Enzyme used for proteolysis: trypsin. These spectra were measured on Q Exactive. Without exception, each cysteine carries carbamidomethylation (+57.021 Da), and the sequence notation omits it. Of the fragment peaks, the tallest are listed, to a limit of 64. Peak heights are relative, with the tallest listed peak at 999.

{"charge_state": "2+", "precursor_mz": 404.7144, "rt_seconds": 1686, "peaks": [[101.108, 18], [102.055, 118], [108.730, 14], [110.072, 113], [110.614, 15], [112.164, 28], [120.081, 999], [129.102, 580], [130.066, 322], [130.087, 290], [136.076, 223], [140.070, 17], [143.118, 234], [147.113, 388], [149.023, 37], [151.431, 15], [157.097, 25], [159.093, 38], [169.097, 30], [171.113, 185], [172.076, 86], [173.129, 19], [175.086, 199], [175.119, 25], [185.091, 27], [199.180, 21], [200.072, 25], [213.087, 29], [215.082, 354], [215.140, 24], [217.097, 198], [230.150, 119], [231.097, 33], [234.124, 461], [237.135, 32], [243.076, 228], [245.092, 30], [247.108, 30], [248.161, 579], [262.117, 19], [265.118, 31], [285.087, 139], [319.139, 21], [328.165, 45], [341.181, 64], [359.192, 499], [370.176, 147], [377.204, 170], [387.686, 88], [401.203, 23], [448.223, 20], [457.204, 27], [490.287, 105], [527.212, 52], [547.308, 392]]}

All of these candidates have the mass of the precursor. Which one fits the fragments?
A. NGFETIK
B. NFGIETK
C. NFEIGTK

B fits best. Series b and y, matched ions: 3 for A, 7 for B and 4 for C.

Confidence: almost certain, 98%
Labelled peaks: y1 = 147.113, y2 = 248.161, y3 = 377.204, y4 = 490.287, y5 = 547.308, b2 = 262.117, b3 = 319.139, y1-H2O = 129.102, y1-NH3 = 130.087, y2-H2O = 230.150, y3-H2O = 359.192, y4-NH3++ = 237.135, b2-NH3 = 245.092, a2 = 234.124, int. GI-CO = 143.118, int. GI = 171.113, int. ET-H2O = 213.087, int. ET = 231.097, int. GIET = 401.203, imm K = 101.108, imm E = 102.055, imm F = 120.081